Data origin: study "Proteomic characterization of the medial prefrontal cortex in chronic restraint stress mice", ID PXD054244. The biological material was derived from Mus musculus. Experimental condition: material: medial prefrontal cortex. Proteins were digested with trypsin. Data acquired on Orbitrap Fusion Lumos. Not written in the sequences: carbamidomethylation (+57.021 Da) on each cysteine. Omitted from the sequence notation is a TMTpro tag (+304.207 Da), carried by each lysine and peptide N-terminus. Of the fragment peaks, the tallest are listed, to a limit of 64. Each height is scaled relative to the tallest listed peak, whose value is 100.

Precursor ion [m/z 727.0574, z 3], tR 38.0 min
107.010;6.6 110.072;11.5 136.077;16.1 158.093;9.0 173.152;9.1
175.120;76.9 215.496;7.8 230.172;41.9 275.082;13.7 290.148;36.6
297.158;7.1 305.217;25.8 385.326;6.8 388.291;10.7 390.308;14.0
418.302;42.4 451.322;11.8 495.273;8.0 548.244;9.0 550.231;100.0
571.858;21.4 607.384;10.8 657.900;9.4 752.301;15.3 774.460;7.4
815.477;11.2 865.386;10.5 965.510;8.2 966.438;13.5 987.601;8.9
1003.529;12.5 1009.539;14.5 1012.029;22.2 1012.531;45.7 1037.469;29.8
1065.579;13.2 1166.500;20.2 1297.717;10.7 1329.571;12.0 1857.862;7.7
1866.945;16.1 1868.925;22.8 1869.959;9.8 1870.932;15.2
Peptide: LKYEATISDMEDR (high)
PTMs: only the fixed ones
Monoisotopic mass: 2178.1488 Da
Mass error: +0.7 ppm
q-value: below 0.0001
Source protein: Myosin-14 (Myh14, Q6URW6)
Residues: 1051-1063
Organism: Mus musculus
Neutral mass: 2178.150 Da
Annotated peaks:
550.231	y4
175.120	y1
418.302	b1
290.148	y2
1037.469	y9
305.217	whole tag
571.858	b4++
1166.500	y10
136.077	imm Y
752.301	y6
390.308	a1
966.438	y8
1329.571	y11
815.477	b9++
607.384	b5++
865.386	y7
657.900	b6++
158.093	y1-NH3